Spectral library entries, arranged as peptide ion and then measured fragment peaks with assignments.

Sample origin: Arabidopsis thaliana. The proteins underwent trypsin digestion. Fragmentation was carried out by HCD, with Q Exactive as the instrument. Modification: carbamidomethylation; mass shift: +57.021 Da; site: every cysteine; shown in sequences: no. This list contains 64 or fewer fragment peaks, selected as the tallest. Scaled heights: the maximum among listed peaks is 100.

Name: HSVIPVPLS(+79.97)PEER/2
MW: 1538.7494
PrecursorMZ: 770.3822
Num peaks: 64
175.119 9 y1
187.108 3 int SV
197.104 5 a2
197.129 4 int PV
211.108 7
213.123 3
225.098 48 b2
226.240 35
226.256 33
239.102 4
240.134 8
258.144 3
271.144 10
276.146 7
277.118 6
288.145 5
295.128 9
304.162 8 y2
306.156 9 b3-18
324.167 43 b3
324.189 4
387.185 4
404.214 24
409.256 17 a4
419.240 9 b4-18
437.251 86 b4
530.257 27 y4
633.373 16 b6
712.389 16
715.093 3
721.312 3
721.394 65 prec-98^2
725.850 4
730.399 3
737.181 3
743.855 3
758.517 4
761.379 22 prec-18^2
774.125 4
809.414 20 y7-98
886.177 3
889.661 3
891.164 3
899.672 3
907.390 22 y7
908.493 4 y8-98
912.530 8 b9-98
924.405 3
934.180 3
935.171 4
943.679 5
1001.560 3
1005.400 3
1005.537 100 y9-98
1023.551 3
1103.513 65 y9
1118.620 15 y10-98
1145.359 3
1216.595 11 y10
1217.712 11
1218.693 7
1304.718 5 y12-98
1315.671 9 y11
1402.693 4 y12
Chance of being right: 0.99

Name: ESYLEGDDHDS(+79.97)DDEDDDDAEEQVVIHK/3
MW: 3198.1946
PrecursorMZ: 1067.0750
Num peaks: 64
226.248 63
244.166 12
251.150 8 int IH
266.162 14 y2-18
284.172 47 y2
344.125 7
346.089 8 int DDD
362.135 30 b3-18
380.145 28 b3
397.257 26 y3
422.108 6
447.224 10
475.219 11 b4-18
493.227 9 b4
496.325 31 y4
526.791 8 y9^2
584.305 16 y10^2
595.392 10 y5
604.260 8 b5-18
622.274 7 b5
641.821 10 y11^2
699.330 14 y12^2
723.451 15 y6
821.366 7 y14^2
852.496 32 y7
879.386 8
970.422 7
981.542 20 y8
995.053 8 y25^3
1018.004 23
1019.409 14
1028.402 29 b9-18
1034.108 19
1034.413 69 prec-98^3
1045.439 9
1052.570 15 y9
1055.076 12
1055.390 21
1057.505 7
1057.986 13
1060.767 9
1061.069 100 prec-18^3
1167.607 12 y10
1231.965 8
1240.497 12 y22-98^2
1241.506 17
1280.485 8
1282.634 12 y11
1289.467 30 y22^2
1296.510 16
1305.008 14 y23-98^2
1343.453 7 b23-18^2
1344.989 8 y23-18^2
1353.998 11 y23^2
1361.559 7 y24-98^2
1362.057 13 y24-98^2 isotope
1397.655 9 y12
1410.537 11 y24^2
1526.370 6
1558.475 6 b13
1669.528 7 b14-18
1784.559 6 b15-18
2939.310 8
3033.011 10
Chance of being right: 0.99